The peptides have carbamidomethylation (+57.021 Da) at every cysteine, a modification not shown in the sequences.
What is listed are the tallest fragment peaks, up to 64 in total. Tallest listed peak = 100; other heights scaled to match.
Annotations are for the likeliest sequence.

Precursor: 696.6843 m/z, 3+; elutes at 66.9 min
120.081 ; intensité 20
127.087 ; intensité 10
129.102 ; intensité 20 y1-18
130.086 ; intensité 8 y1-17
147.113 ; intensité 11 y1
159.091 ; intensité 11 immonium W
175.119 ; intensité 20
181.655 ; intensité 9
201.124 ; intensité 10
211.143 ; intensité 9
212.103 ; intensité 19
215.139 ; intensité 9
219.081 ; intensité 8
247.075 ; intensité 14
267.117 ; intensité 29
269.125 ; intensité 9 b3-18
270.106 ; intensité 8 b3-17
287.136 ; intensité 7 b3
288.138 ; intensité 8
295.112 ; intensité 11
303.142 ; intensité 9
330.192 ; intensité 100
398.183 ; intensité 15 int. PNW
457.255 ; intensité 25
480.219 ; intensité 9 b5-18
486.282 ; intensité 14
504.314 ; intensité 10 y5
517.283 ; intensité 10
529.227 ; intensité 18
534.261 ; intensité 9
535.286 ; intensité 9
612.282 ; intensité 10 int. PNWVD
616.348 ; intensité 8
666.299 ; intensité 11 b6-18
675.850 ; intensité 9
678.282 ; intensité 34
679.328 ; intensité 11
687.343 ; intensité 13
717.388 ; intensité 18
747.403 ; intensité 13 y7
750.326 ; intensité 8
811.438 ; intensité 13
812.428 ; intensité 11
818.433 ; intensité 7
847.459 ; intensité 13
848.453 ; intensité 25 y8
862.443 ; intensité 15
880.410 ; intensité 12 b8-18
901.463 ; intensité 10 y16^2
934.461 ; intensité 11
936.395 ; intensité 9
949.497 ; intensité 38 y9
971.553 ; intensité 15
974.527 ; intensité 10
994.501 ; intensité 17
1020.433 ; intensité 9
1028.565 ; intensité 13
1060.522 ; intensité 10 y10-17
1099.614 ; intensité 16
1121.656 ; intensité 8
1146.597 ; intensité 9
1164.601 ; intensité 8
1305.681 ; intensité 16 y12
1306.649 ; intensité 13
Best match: QGTPNWVDLQTTDQSAAKK
Confidence: fairly confident, 90%
Formula: C89H142N26O32 | Theoretical neutral mass: 2087.0283 Da | Precursor error: +1.3 ppm | Matched intensity: 28% | Bonds covered: 7 of 18 | From protein: Putative glyoxylase CFP32 (cfp32, P9WIR3) | Order taken from the database: Q1-T3, P4-V7, D8-Q10, D13-Q14, S15-K18

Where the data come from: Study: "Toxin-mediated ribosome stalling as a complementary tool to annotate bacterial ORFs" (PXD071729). Taxon: Mycobacterium tuberculosis H37Rv. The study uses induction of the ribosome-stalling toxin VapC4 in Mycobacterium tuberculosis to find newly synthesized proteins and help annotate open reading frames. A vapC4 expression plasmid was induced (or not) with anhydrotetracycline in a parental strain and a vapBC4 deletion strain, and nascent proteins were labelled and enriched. Cleaved with trypsin. Run on Orbitrap Eclipse.